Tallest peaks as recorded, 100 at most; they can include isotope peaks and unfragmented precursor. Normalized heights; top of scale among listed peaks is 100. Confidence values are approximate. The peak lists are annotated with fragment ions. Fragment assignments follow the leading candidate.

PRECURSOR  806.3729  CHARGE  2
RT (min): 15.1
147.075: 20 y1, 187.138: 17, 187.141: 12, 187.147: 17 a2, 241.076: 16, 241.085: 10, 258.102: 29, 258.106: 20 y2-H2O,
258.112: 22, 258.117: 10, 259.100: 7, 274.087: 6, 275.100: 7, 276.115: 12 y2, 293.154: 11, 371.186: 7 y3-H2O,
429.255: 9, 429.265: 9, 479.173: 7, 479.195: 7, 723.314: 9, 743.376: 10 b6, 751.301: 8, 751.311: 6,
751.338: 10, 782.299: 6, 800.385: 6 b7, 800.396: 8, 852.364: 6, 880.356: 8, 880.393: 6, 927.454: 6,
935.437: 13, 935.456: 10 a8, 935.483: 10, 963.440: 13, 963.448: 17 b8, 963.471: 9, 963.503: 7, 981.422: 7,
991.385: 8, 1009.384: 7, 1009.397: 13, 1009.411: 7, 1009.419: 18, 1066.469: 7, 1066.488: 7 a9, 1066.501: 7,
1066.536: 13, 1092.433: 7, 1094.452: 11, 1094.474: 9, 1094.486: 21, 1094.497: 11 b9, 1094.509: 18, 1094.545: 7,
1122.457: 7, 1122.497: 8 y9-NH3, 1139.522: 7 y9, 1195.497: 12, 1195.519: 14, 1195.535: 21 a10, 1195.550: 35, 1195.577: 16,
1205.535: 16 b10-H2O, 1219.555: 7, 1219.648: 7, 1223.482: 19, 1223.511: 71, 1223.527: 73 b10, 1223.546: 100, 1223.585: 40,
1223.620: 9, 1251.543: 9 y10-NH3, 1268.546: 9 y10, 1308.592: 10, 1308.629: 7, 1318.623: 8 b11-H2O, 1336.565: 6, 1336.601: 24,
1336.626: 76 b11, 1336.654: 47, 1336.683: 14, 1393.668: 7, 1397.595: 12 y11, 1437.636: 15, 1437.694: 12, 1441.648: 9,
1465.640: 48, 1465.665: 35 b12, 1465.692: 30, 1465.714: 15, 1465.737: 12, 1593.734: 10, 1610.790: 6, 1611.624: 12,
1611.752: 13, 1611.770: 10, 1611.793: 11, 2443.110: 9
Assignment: TLEENRGYMEIEQ, near certain, 99%
PTMs: none
Molecular formula: C67H106N18O26S
Theoretical neutral mass: 1610.7246 Da
Mass error: +4.1 ppm
Explained intensity: 27%
Bonds covered: 10 of 12
Source protein: Keratinocyte-associated transmembrane protein 2 (KCT2, Q8NC54)
Species: Homo sapiens
Measured neutral mass: 1610.731 Da
Stretches of unproven order: T1-L2, N5-R6

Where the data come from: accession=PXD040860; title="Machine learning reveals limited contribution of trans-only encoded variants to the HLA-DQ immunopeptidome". Source species: Homo sapiens. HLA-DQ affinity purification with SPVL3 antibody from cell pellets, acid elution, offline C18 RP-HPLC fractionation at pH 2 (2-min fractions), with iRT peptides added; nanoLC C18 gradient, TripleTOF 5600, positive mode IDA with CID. Conditions of this sample: run type: fraction series; strain: IHW09084; material: HLA-homozygous B lymphoblastoid cells; medium: RPMI with 15% fetal bovine serum and sodium pyruvate; extract: HLA-DQ-bound peptides (SPVL3 antibody affinity eluate); fraction: RP-HPLC fraction 19. Digestion protocol: none (no protease). The instrument was TripleTOF 5600.